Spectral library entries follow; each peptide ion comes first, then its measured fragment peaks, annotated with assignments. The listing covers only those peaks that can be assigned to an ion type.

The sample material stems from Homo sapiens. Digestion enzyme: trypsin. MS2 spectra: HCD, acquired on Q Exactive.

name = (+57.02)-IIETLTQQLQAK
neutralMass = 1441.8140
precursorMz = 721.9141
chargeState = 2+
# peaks
101.071 ... 10 immonium Q
102.055 ... 8 immonium E
129.102 ... 34 y1-H2O
130.086 ... 11 y1-NH3
143.118 ... 100 a1
147.112 ... 19 y1
171.112 ... 4 b1
201.123 ... 12 y2-NH3
256.201 ... 50 a2
284.196 ... 12 b2
346.208 ... 4 y3
358.172 ... 5 internal TQQ
413.239 ... 7 b3
459.292 ... 8 y4
496.274 ... 5 b4-H2O
816.450 ... 6 y7
1159.629 ... 11 y10
Estimated probability: 90%